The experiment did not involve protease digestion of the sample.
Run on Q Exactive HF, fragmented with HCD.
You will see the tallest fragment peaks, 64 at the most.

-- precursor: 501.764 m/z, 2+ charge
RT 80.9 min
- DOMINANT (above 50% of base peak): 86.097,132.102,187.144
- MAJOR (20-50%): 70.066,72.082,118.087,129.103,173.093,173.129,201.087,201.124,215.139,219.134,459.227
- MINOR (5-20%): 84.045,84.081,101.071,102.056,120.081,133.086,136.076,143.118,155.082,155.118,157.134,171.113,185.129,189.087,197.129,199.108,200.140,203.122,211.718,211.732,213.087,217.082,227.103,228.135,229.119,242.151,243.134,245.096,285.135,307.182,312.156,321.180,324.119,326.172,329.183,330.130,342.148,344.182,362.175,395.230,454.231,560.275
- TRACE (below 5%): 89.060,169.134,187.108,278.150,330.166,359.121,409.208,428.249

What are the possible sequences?
TIVETPPM[Oxidation]V
Assignment confidence: very strong, 98%

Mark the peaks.
70.066 [P immonium], 72.082 [V immonium], 84.045 [E-H2O immonium], 86.097 [L/I immonium], 102.056 [E immonium], 118.087 [y1], 187.144 [a2], 197.129 [b2-H2O], 201.124 [y2-CH4SO], 215.139 [b2], 312.156 [internal VET-H2O], 330.166 [internal VET], 342.148 [internal PPM[Oxidation]], 362.175 [y3], 395.230 [y4-CH4SO], 459.227 [y4], 560.275 [y5]

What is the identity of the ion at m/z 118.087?
The annotation at m/z 118.087 is y1, which stands for the last residue (V), charge 1+.

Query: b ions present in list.
b2.